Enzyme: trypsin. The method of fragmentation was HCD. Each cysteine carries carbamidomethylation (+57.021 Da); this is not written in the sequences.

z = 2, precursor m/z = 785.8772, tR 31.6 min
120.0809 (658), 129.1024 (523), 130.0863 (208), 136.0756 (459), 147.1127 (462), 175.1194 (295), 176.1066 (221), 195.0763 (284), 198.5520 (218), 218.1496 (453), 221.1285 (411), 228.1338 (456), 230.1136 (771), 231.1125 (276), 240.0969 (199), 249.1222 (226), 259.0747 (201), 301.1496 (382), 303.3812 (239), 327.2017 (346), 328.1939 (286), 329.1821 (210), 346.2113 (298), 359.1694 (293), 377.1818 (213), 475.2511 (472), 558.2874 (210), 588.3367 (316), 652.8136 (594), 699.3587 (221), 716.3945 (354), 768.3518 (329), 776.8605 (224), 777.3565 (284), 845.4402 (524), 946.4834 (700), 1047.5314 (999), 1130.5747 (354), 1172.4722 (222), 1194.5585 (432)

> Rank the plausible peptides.
- FTQM[+15.9949]TTEQLEQAK (near certain)

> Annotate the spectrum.
147.11,y1
218.15,y2
346.21,y3
475.25,y4
588.34,y5
716.39,y6
845.44,y7
946.48,y8
1047.53,y9
1194.56,y10
249.12,b2
377.18,b3
129.10,y1-18
130.09,y1-17
329.18,y3-17
1130.57,y10-64
652.81,y11-18^2+
231.11,b2-18
359.17,b3-18
221.13,a2
777.36,precursor-17^2+
230.11,int(TQ)
120.08,immonium F

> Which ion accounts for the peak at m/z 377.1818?
The peak at m/z 377.1818 belongs to b3, i.e. the first 3 residues (FTQ), charge 1+.